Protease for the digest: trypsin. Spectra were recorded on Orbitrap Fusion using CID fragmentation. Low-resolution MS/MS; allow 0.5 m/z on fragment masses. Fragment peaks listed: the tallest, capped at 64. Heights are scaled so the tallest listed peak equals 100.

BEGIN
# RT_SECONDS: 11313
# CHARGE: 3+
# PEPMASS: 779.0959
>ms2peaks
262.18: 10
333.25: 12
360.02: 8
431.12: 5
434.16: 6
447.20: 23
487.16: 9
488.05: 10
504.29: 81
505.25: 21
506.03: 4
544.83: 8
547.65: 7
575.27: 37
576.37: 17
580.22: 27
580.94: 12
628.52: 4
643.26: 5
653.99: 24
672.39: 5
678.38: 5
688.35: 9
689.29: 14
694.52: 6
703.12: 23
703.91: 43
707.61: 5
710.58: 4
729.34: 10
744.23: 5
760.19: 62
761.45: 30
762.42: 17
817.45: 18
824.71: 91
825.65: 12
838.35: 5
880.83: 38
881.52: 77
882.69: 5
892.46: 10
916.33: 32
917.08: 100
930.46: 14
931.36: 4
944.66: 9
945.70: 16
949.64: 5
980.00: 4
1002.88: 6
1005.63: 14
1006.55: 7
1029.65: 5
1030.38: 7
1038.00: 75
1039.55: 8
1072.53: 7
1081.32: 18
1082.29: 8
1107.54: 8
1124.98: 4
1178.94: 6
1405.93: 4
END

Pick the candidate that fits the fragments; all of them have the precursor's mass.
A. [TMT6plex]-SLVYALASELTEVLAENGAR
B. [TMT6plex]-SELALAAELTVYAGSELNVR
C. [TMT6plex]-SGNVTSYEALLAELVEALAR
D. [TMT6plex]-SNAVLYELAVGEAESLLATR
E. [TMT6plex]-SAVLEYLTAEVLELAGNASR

E, [TMT6plex]-SAVLEYLTAEVLELAGNASR. The b and y ion matches total 1 for A, 4 for B, 3 for C, 3 for D and 15 for E.

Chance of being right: 0.99
What each peak is: {"y_2": 262.18, "y_3": 333.25, "y_4": 447.20, "y_5": 504.29, "y_6": 575.27, "y_7": 688.35, "y_8": 817.45, "y_9": 930.46, "y_10": 1029.65, "y_11^2": 580.22, "b_5": 729.34, "b_6": 892.46, "b_7": 1005.63, "b_10^2": 653.99, "b_11": 1405.93, "b_12^2": 760.19, "b_13^2": 824.71, "b_14^2": 880.83, "b_15^2": 916.33, "b_18^2": 1038.00, "b_19^2": 1081.32, "b_11-H2O^2": 694.52, "b_3 or y_5-NH3": 487.16, "y_5 13C": 505.25, "y_6 13C": 576.37, "y_9 13C": 931.36, "b_7 13C": 1006.55}